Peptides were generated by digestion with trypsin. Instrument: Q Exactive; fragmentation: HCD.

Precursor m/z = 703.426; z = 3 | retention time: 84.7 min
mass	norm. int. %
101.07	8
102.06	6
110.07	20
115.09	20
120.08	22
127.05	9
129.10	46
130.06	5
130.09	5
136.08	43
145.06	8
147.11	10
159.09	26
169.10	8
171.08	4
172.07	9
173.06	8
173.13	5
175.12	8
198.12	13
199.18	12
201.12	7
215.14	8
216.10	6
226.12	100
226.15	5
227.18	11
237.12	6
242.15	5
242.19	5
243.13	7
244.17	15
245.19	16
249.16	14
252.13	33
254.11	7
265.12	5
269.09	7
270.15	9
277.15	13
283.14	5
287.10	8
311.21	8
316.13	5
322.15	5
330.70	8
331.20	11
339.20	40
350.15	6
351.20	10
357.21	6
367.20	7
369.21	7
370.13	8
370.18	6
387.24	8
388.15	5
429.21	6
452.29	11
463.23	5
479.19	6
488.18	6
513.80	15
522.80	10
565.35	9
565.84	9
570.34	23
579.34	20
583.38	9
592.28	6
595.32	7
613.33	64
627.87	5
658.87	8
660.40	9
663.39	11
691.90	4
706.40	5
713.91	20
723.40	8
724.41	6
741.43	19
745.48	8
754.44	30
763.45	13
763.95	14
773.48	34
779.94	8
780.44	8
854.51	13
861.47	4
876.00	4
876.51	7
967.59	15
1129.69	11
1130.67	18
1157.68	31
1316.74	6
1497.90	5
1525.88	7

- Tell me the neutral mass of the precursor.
  2107.256 Da. Working: subtract the proton mass 1.00728 from the m/z, then multiply by 3.

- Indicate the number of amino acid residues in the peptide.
  The peptide has 20 residues.

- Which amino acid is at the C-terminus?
  The residue is leucine or isoleucine (L/I).

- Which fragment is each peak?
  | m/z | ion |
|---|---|
| 245.19 | y2+ |
| 583.38 | y5+ |
| 660.40 | b6+ |
| 330.70 | b6++ |
| 773.48 | b7+ |
| 387.24 | b7++ |
| 522.80 | b10++ |
| 1157.68 | b11+ |
| 579.34 | b11++ |
| 627.87 | b12++ |
| 663.39 | b13++ |
| 713.91 | b14++ |
| 1525.88 | b15+ |
| 763.45 | b15++ |
| 876.00 | b17++ |
| 227.18 | y2-H2O+ |
| 120.08 | b2-NH3++ |
| 513.80 | b10-H2O++ |
| 570.34 | b11-H2O++ |
| 754.44 | b15-H2O++ |
| 745.48 | a7+ |
| 1129.69 | a11+ |
| 252.13 | PAT-H2O internal |
| 270.15 | PAT internal |
| 339.20 | PQI internal |
| 369.21 | SIPA internal |
| 452.29 | PQIL internal |
| 101.07 | immonium Q |
| 110.07 | immonium H |
| 763.95 | b15++ isotope |
| 876.51 | b17++ isotope |

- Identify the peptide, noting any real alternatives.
  1. VRPVAHIPSSIPATVPQILI (0.99)

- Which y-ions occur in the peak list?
  y2 and y5.